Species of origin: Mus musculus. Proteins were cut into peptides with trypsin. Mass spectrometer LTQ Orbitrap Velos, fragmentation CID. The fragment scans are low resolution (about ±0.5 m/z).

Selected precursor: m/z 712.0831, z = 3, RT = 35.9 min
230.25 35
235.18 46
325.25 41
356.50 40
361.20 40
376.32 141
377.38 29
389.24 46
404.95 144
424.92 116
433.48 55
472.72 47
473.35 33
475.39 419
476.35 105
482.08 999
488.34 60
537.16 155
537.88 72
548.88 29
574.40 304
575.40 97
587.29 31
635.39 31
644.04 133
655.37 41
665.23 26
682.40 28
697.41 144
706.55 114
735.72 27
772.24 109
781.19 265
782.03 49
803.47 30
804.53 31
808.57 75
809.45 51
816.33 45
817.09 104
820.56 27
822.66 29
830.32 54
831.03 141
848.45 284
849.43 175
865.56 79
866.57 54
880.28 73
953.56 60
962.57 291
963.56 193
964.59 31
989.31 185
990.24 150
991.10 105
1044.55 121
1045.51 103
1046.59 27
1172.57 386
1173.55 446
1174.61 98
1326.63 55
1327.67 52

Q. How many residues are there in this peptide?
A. The peptide has 14 residues.

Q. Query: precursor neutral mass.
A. A neutral mass of 2133.227 Da follows from (m/z − 1.00728) × 3.

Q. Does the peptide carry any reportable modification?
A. Yes, it has N-ethylmaleimide on C1, a TMT 6/10/11-plex tag on K4 and a TMT 6/10/11-plex tag on K14.

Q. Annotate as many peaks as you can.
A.
| m/z | ion |
|---|---|
| 376.32 | y1 |
| 475.39 | y2 |
| 574.40 | y3 |
| 808.57 | y5 |
| 404.95 | y5++ |
| 865.56 | y6 |
| 962.57 | y7 |
| 482.08 | y7++ |
| 644.04 | y10++ |
| 822.66 | y11++ |
| 953.56 | y13++ |
| 848.45 | b4 |
| 424.92 | b4++ |
| 1044.55 | b6 |
| 1172.57 | b7 |
| 1326.63 | b9 |
| 781.19 | b11++ |
| 377.38 | y1 iso1 |
| 476.35 | y2 iso1 |
| 575.40 | y3 iso1 |
| 849.43 | b4 iso1 |
| 866.57 | y6 iso1 |
| 963.56 | y7 iso1 |
| 1327.67 | b9 iso1 |

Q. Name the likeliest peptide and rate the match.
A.
#1 C(+125.05)VYK(+229.16)PVQPGPHVVK(+229.16) (0.99)

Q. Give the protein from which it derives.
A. Filamin-B (Flnb, Q80X90), residues 416 to 429.

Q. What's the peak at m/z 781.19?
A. m/z 781.19: b11++, the first 11 residues (CVYKPVQPGPH), charge 2+.

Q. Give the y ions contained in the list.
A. y1, y2, y3, y5, y6, y7, y10, y11 and y13.